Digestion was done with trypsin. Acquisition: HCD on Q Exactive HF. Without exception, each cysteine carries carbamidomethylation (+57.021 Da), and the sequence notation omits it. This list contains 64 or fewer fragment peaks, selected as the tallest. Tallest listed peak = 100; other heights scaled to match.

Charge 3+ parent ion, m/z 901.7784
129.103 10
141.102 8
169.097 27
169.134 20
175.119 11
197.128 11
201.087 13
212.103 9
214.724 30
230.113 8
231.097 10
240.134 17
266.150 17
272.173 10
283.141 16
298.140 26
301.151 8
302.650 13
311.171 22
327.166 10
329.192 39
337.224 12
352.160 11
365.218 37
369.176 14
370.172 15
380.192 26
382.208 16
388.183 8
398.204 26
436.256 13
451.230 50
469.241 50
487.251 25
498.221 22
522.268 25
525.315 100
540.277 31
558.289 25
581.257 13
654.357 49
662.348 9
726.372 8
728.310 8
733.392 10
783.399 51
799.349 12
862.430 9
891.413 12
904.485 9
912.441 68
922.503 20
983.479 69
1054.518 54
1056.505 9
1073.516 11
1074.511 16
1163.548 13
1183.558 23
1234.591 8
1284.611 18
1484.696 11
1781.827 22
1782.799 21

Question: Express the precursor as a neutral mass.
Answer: Neutral mass = 3 × (m/z − 1.00728) = 2702.313 Da.

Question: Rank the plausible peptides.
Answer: AASASVAPAPVPAEAETEAAEEEPVGPR
Confidence in the match: firm, 99%
Alternatives: n/a

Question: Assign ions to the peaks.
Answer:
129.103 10 ?
141.102 8 int(AP-28)
169.097 27 int(AP)
169.134 20 int(PV-28)
175.119 11 y1
197.128 11 int(PV)
201.087 13 int(AE)
212.103 9 b3-18
214.724 30 ?
230.113 8 b3
231.097 10 int(ET)
240.134 17 int(APA)
266.150 17 int(PAP)
272.173 10 y2
283.141 16 b4-18
298.140 26 int(PAE)
301.151 8 b4
302.650 13 ?
311.171 22 ?
327.166 10 ?
329.192 39 y3
337.224 12 ?
352.160 11 ?
365.218 37 int(PAPV)
369.176 14 int(PAEA)
370.172 15 b5-18
380.192 26 ?
382.208 16 ?
388.183 8 b5
398.204 26 ?
436.256 13 ?
451.230 50 ?
469.241 50 b6-18
487.251 25 b6
498.221 22 int(PAEAE)
522.268 25 ?
525.315 100 y5
540.277 31 b7-18
558.289 25 b7
581.257 13 ?
654.357 49 y6
662.348 9 ?
726.372 8 b9
728.310 8 ?
733.392 10 ?
783.399 51 y7
799.349 12 ?
862.430 9 ?
891.413 12 y17^2
904.485 9 b11-18
912.441 68 y8
922.503 20 b11
983.479 69 y9
1054.518 54 y10
1056.505 9 ?
1073.516 11 y21^2
1074.511 16 ?
1163.548 13 ?
1183.558 23 y11
1234.591 8 ?
1284.611 18 y12
1484.696 11 y14
1781.827 22 y17
1782.799 21 ?

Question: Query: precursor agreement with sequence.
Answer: Since the calculated m/z is 901.7751, the error works out to +3.6 ppm.

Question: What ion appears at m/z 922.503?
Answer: The ion observed at m/z 922.503 is b11. It represents the first 11 residues (AASASVAPAPV), charge 1+.

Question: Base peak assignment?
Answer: That peak, m/z 525.315, is y5: the last 5 residues (PVGPR), charge 1+.

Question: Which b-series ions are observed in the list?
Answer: b3, b4, b5, b6, b7, b9 and b11.